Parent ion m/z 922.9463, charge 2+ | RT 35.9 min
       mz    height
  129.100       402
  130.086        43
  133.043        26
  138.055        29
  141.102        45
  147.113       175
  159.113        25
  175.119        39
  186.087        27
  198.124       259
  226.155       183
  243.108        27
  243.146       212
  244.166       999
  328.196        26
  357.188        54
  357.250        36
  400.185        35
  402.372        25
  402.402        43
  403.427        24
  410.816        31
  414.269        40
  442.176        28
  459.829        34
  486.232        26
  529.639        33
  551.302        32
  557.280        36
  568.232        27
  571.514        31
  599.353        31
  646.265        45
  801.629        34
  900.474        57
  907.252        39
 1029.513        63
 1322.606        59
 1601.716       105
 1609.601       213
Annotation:
147.113	y1
244.166	y2
357.250	y3
414.269	y4
599.353	y6
900.474	y9
1029.513	y10
243.146	b2
357.188	b3
486.232	b4
646.265	b5
1601.716	b15
130.086	y1-NH3
226.155	y2-H2O
186.087	NA internal
243.108	NAG internal
400.185	DVNA internal
133.043	imm. C(cam)
Interpretation: [Carbamidomethyl]-GKNEC[Carbamidomethyl]GIESDVNAGIPK - 0.75

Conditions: Sampled organism(s): Schistosoma mansoni. Experimental condition: material: esophageal fragment; time: adult, 45 days after mouse infection. Digestion enzyme: trypsin.